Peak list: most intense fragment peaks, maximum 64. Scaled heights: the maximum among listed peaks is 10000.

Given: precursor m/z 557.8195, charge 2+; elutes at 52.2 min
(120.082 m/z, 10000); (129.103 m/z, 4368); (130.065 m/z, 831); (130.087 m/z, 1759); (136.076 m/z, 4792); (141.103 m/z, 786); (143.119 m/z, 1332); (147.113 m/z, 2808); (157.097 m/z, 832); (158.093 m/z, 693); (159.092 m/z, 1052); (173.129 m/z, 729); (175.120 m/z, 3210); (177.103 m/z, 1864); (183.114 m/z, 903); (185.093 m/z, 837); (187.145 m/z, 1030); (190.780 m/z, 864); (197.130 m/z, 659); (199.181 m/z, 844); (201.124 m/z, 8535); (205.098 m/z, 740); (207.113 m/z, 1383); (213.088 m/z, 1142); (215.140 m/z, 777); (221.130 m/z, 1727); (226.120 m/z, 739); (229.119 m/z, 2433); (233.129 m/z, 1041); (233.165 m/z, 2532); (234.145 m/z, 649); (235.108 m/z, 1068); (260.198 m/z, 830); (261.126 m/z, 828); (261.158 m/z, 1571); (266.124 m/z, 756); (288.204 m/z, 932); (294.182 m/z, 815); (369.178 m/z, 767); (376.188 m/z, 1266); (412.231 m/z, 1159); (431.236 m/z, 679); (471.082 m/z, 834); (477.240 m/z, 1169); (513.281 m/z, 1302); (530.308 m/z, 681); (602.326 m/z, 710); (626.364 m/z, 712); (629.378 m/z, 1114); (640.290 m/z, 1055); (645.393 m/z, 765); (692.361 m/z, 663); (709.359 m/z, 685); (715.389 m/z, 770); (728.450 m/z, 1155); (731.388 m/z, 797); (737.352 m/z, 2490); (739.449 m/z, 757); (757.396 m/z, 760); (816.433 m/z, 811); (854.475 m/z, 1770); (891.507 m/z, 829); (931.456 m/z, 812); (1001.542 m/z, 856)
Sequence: IFDLITHQK
Posterior probability: 99%
Alternative assignments: none
Molecular formula: C52H83N13O14; Backbone bonds with an ion: 7 of 8; Observed mass: 1113.624 Da; Residues whose order the peaks leave open: H7-Q8
Identified fragments: 120.082 imm(F), 129.103 y1-H2O, 130.087 y1-NH3, 147.113 y1, 233.165 a2, 261.158 b2, 376.188 b3, 412.231 y3, 513.281 y4, 626.364 y5, 739.449 y6, 854.475 y7, 1001.542 y8

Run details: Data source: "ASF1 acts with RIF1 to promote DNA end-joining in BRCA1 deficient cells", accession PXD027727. The biological source of the sample is Homo sapiens. Conditions of this sample: strain: HEK293T; material: cells; genotype: SFB tag knock-in at endogenous RIF1 N-terminus; treatment: bait: SFB-RIF1; extract: chromatin fraction, tandem affinity purification. Cleavage enzyme: trypsin. Instrument: Q Exactive HF, HCD.